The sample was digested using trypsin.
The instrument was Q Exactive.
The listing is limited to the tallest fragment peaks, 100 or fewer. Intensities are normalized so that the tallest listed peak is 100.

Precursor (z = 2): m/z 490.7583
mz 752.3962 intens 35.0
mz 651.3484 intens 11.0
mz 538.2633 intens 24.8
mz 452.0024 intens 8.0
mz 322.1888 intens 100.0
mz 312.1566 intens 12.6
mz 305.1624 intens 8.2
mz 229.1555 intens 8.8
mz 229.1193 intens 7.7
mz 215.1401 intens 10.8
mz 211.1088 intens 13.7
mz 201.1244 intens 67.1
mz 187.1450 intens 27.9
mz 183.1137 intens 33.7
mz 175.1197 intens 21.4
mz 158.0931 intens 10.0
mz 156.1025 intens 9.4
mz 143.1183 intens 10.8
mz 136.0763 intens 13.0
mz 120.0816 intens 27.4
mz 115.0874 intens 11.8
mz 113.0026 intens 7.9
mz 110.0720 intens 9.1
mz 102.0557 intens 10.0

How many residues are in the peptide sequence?
Its length is 8 residues.

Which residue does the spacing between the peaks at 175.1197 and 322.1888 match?
The gap equals 147.0691 and corresponds to phenylalanine (F), which has a residue mass of 147.0684.

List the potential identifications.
{"EVTLTDFR": 0.99}

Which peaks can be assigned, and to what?
175.12 y1 +R
322.19 y2 +F
538.26 y4 +TD
651.35 y5 +L
752.40 y6 +T
229.12 b2 +EV
158.09 y1-17
305.16 y2-17
211.11 b2-18
312.16 b3-18
102.06 a1
201.12 a2
187.15 internal TL-28
215.14 internal TL
120.08 imm F